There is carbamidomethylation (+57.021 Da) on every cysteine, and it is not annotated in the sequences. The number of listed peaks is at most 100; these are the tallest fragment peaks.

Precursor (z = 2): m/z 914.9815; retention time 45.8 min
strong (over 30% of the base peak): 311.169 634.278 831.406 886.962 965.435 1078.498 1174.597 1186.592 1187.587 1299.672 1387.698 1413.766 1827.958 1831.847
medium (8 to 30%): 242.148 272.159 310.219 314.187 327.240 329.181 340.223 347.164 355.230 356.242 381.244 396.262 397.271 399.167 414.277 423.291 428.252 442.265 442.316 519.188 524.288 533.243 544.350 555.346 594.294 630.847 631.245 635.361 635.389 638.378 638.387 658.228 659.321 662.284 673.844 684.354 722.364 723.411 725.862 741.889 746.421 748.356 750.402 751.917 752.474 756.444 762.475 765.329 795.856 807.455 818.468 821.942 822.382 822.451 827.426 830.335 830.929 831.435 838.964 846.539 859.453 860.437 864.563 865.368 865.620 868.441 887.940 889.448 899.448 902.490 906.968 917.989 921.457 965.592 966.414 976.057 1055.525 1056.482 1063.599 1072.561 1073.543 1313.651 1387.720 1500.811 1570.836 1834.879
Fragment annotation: 347.164 is y3; 533.243 is y4; 662.284 is y5; 1078.498 is y9; 1387.698 is y12; 242.148 is b3; 355.230 is b4; 442.265 is b5; 638.387 is b7; 864.563 is b9; 965.592 is b10; 846.539 is b9-H2O
Peptide call: GLALSPVLLTMAEWGDR - probable
Modified residues: none; Calculated mass: 1827.9553 Da; Precursor mass error: -3.7 ppm; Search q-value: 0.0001; Protein's organism: Caulobacter vibrioides; Precursor neutral mass: 1827.948 Da

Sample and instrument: Taxon: Caulobacter vibrioides NA1000. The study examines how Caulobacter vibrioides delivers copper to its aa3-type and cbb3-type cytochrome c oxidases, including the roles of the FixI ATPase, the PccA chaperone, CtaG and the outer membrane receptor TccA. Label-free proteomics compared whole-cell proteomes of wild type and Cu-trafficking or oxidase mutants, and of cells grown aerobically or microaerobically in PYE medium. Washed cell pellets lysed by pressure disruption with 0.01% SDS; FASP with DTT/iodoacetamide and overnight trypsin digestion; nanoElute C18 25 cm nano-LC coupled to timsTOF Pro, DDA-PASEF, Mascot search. Protease used: trypsin. Measurements were performed with timsTOF Pro as the instrument.